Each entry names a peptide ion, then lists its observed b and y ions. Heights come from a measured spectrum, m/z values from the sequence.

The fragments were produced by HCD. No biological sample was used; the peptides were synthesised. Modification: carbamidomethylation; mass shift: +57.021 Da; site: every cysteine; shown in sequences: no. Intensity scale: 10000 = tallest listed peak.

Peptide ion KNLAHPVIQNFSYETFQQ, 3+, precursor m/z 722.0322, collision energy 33
147.08|10000 [y1]
275.14|1896 [y2]
331.19|251 [b6(2+)]
380.73|676 [b7(2+)]
422.20|280 [y3]
427.27|586 [b4]
437.27|388 [b8(2+)]
501.30|676 [b9(2+)]
558.32|1973 [b10(2+)]
564.33|3730 [b5]
631.85|1840 [b11(2+)]
661.38|483 [b6]
675.37|3147 [b12(2+)]
756.90|931 [b13(2+)]
760.45|1014 [b7]
821.42|2195 [b14(2+)]
871.95|804 [b15(2+)]
873.53|1200 [b8]
945.48|482 [b16(2+)]
1001.59|508 [b9]
1009.51|254 [b17(2+)]
1115.63|354 [b10]
1262.70|259 [b11]

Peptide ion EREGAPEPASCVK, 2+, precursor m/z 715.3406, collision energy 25
147.11|3860 [y1]
246.18|1605 [y2]
286.15|528 [b2]
406.21|1453 [y3]
415.19|333 [b3]
469.22|1209 [b9(2+)]
493.24|1761 [y4]
512.74|433 [b10(2+)]
543.25|2118 [b5]
592.75|1447 [b11(2+)]
642.29|1699 [b12(2+)]
650.82|8179 [y12(2+)]
661.33|8345 [y6]
769.35|10000 [b7]
887.43|3152 [y8]
937.44|2637 [b9]
958.47|395 [y9]
1015.49|507 [y10]
1024.47|1252 [b10]
1144.53|1102 [y11]
1184.50|2505 [b11]
1283.57|4939 [b12]

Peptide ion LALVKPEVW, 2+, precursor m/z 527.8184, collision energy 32
185.13|9399 [b2]
205.10|7788 [y1]
298.21|4170 [b3]
304.17|1936 [y2]
397.28|1359 [b4]
433.21|140 [y3]
435.76|391 [y7(2+)]
525.38|274 [b5]
530.26|10000 [y4]
622.43|127 [b6]
658.36|6924 [y5]
751.47|2039 [b7]
757.42|5210 [y6]
850.54|3657 [b8]
870.51|7188 [y7]
941.55|3962 [y8]

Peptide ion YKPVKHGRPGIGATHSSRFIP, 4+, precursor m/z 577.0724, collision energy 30
116.07|788 [y1]
292.17|1438 [b2]
422.23|278 [y7(2+)]
563.97|291 [y16(3+)]
606.67|881 [y17(3+)]
619.36|286 [y5]
639.69|249 [y18(3+)]
672.04|10000 [y19(3+)]
681.39|179 [b13(2+)]
706.39|485 [y6]
730.74|533 [b20(3+)]
776.92|253 [y15(2+)]
845.45|911 [y16(2+)]
909.50|448 [y17(2+)]

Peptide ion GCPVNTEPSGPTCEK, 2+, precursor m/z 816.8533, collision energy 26
147.11|385 [y1]
218.06|1357 [b2]
414.18|1033 [b4]
691.31|431 [y6]
708.33|10000 [y13(2+)]
758.31|754 [b7]
875.39|6885 [y8]
1004.44|1477 [y9]
1105.48|1721 [y10]
1219.53|2742 [y11]
1318.59|592 [y12]
1415.65|2156 [y13]

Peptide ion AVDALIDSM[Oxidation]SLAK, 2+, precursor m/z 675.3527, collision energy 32
147.11|3413 [y1]
171.11|6260 [b2]
218.15|1128 [y2]
286.14|9604 [b3]
357.18|7744 [b4]
418.27|1174 [y4]
470.26|2213 [b5]
565.30|992 [y5]
652.33|3237 [y6]
767.36|7524 [y7]
880.44|10000 [y8]
993.53|4231 [y9]
1064.57|2371 [y10]
1179.59|3108 [y11]

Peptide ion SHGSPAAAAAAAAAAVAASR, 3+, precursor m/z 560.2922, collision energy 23
175.12|352 [y1]
225.10|100 [b2]
262.15|1125 [y2]
304.64|95 [b7(2+)]
333.19|2356 [y3]
340.16|1508 [b8(2+)]
375.68|5068 [b9(2+)]
394.22|179 [y9(2+)]
404.23|3257 [y4]
411.20|8281 [b10(2+)]
429.74|87 [y10(2+)]
446.72|10000 [b11(2+)]
465.26|61 [y11(2+)]
482.24|8872 [b12(2+)]
503.29|4355 [y5]
517.75|7603 [b13(2+)]
553.27|5728 [b14(2+)]
574.33|5825 [y6]
588.79|3933 [b15(2+)]
608.28|385 [b7]
638.33|2178 [b16(2+)]
645.37|5967 [y7]
673.84|1011 [b17(2+)]
679.32|1161 [b8]
709.36|290 [b18(2+)]
716.40|5205 [y8]
750.35|1260 [b9]
787.44|3679 [y9]
821.39|1079 [b10]
858.48|1659 [y10]
892.43|846 [b11]
929.52|582 [y11]
963.46|372 [b12]
1000.55|65 [y12]
1034.50|176 [b13]

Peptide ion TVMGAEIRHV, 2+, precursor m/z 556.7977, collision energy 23
118.09|166 [y1]
201.12|4993 [b2]
255.15|562 [y2]
332.16|595 [b3]
411.25|570 [y3]
456.74|10000 [y8(2+)]
460.22|330 [b5]
498.26|1854 [b9(2+)]
506.27|869 [y9(2+)]
524.33|1053 [y4]
589.27|311 [b6]
653.37|1377 [y5]
724.41|961 [y6]
781.43|5015 [y7]
858.45|673 [b8]
912.47|8535 [y8]

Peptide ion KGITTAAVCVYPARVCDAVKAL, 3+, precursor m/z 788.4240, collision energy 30
132.10|607 [y1]
186.12|789 [b2]
203.14|1418 [y2]
299.21|2105 [b3]
331.23|3812 [y3]
400.26|681 [b4]
430.30|653 [y4]
572.34|592 [b6]
643.38|1683 [b7]
742.45|2028 [b8]
902.48|1521 [b9]
931.97|5071 [b17(2+)]
931.98|5071 [y17(2+)]
967.48|6604 [b18(2+)]
1001.54|1902 [b10]
1017.02|10000 [b19(2+)]
1033.03|751 [y19(2+)]
1081.07|1063 [b20(2+)]
1118.08|1096 [y21(2+)]
1199.66|1171 [y11]

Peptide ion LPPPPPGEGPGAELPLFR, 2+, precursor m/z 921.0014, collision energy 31
175.12|187 [y1]
211.14|830 [b2]
308.20|230 [b3]
322.19|26 [y2]
405.25|182 [b4]
500.28|44 [y9(2+)]
502.30|34 [b5]
532.32|177 [y4]
645.41|293 [y5]
670.35|589 [y13(2+)]
718.88|5200 [y14(2+)]
767.41|2725 [y15(2+)]
774.45|57 [y6]
815.93|10000 [y16(2+)]
999.56|133 [y9]
1056.58|335 [y10]
1185.63|54 [y11]
1242.65|81 [y12]
1309.68|40 [b14]
1339.70|362 [y13]
1436.75|963 [y14]
1533.81|676 [y15]
1630.86|121 [y16]

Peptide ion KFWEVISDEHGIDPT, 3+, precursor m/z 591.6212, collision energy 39
120.07|3246 [y1]
217.12|10000 [y2]
276.17|1999 [b2]
332.15|490 [y3]
445.23|265 [y4]
462.25|1371 [b3]
591.29|1928 [b4]
591.79|136 [y11(2+)]
636.31|664 [b10(2+)]
656.31|283 [y12(2+)]
664.82|754 [b11(2+)]
690.36|2520 [b5]
778.87|427 [b13(2+)]
803.45|488 [b6]
890.48|109 [b7]
970.41|147 [y9]
1005.50|489 [b8]
1134.55|757 [b9]

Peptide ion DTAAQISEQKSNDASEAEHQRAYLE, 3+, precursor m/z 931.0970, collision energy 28
148.06|659 [y1]
217.08|1586 [b2]
261.14|1188 [y2]
288.12|3865 [b3]
359.16|5396 [b4]
458.74|1909 [y7(2+)]
487.21|3784 [b5]
523.26|311 [y8(2+)]
558.78|819 [y9(2+)]
600.30|2294 [b6]
623.30|303 [y10(2+)]
651.35|1370 [y5]
666.81|742 [y11(2+)]
694.82|412 [b13(2+)]
702.33|1465 [y12(2+)]
779.40|2162 [y6]
816.87|404 [y14(2+)]
860.38|2086 [y15(2+)]
916.46|2534 [y7]
924.43|2832 [y16(2+)]
988.46|1683 [y17(2+)]
1006.94|514 [b19(2+)]
1045.51|1271 [y8]
1052.98|1462 [y18(2+)]
1070.97|557 [b20(2+)]
1096.50|10000 [y19(2+)]
1116.54|1050 [y9]
1153.04|6274 [y20(2+)]
1217.07|2496 [y21(2+)]
1245.59|498 [y10]
1252.59|1366 [y22(2+)]
1266.07|529 [b23(2+)]
1288.10|634 [y23(2+)]
1332.62|484 [y11]

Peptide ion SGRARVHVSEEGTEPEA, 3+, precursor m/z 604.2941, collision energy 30
219.10|202 [y2]
301.16|25 [b3]
316.15|3230 [y3]
432.25|62 [b8(2+)]
445.19|27 [y4]
540.29|206 [b10(2+)]
604.81|786 [b11(2+)]
633.32|422 [b12(2+)]
683.84|923 [b13(2+)]
748.37|10000 [b14(2+)]
796.89|65 [b15(2+)]
861.41|314 [b16(2+)]
862.42|71 [y16(2+)]